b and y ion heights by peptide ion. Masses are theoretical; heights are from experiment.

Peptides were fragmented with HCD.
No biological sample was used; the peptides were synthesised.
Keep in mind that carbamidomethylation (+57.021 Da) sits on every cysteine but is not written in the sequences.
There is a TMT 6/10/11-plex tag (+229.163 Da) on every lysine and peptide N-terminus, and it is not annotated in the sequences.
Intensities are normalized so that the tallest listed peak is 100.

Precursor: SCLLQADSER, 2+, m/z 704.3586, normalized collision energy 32
175.119[49] y1+
304.162[4] y2+
317.202[14] b1+
391.194[100] y3+
477.233[19] b2+
506.221[5] y4+
577.258[7] y5+
590.317[31] b3+
703.401[38] b4+
705.316[12] y6+
818.400[12] y7+
831.460[28] b5+
902.497[14] b6+
931.484[8] y8+
1017.524[69] b7+
1091.515[17] y9+
1104.556[8] b8+
1233.598[17] b9+

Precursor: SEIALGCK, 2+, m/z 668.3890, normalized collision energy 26
317.202[15] b1+
376.276[33] y1+
446.245[81] b2+
559.329[75] b3+
593.328[100] y3+
630.366[57] b4+
706.412[65] y4+
743.450[96] b5+
777.449[60] y5+
800.472[21] b6+
890.533[63] y6+
1019.576[20] y7+

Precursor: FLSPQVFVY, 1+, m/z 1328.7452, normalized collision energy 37
281.150[2] y2+
377.239[93] b1+
490.323[87] b2+
577.355[100] b3+
674.407[3] b4+
752.398[2] y6+
802.466[73] b5+
901.534[36] b6+
1048.603[17] b7+
1147.671[2] b8+

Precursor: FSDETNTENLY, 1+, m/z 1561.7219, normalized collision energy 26
377.239[7] b1+
464.271[5] b2+
579.298[39] b3+
708.340[19] b4+
809.388[20] b5+
923.431[24] b6+
1024.479[25] b7+
1153.521[53] b8+
1267.564[64] b9+
1380.648[100] b10+

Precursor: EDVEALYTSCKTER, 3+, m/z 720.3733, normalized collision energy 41
175.119[100] y1+
304.162[6] y2+
359.213[24] b1+
405.209[6] y3+
461.753[3] y5++
474.240[77] b2+
505.269[5] y6++
555.792[5] y7++
573.308[31] b3+
637.324[8] y8++
693.866[5] y9++
702.351[81] b4+
729.385[13] y10++
762.467[4] y4+
773.388[90] b5+
793.906[5] y11++
843.440[6] y12++
877.955[4] b11++
886.472[42] b6+
900.954[5] y13++
922.498[6] y5+
993.001[12] b13++
1009.530[12] y6+
1049.535[12] b7+
1110.578[23] y7+
1150.583[3] b8+
1273.641[19] y8+
1386.725[8] y9+
1457.762[5] y10+
1586.805[4] y11+

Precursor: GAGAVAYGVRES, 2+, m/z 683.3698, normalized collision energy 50
106.050[4] y1+
287.192[25] b1+
358.229[17] b2+
391.194[8] y3+
415.250[39] b3+
486.287[100] b4+
490.262[3] y4+
547.283[4] y5+
585.356[65] b5+
656.393[43] b6+
710.347[3] y6+
819.456[6] b7+
876.478[5] b8+
975.546[2] b9+

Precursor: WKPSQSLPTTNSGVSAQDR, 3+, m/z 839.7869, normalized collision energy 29
175.119[27] y1+
290.146[3] y2+
387.257[21] b2++
416.250[9] b1+
479.300[7] b4++
489.242[5] y4+
543.329[30] b5++
576.274[13] y5+
586.845[87] b6++
616.797[14] y12++
643.387[84] b7++
673.339[2] y13++
675.342[4] y6+
691.913[2] b8++
732.363[14] y7+
742.437[8] b9++
773.507[14] b2+
792.961[4] b10++
819.396[20] y8+
849.983[6] b11++
893.499[3] b12++
922.009[5] b13++
933.438[17] y9+
971.544[4] b14++
1034.486[20] y10+
1051.556[8] y18++
1085.651[5] b5+
1135.534[18] y11+
1172.121[8] b18++
1172.683[19] b6+
1232.587[100] y12+
1285.767[22] b7+
1345.671[6] y13+
1432.703[8] y14+
1744.846[9] y17+

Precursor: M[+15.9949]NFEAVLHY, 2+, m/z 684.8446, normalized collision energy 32
182.081[1] y1+
319.140[92] y2+
377.206[3] b1+
432.224[17] y3+
491.249[3] b2+
531.293[2] y4+
594.308[15] b8++
602.330[3] y5+
638.317[5] b3+
767.360[19] b4+
838.397[65] b5+
937.465[100] b6+
992.484[2] y8+
1050.549[100] b7+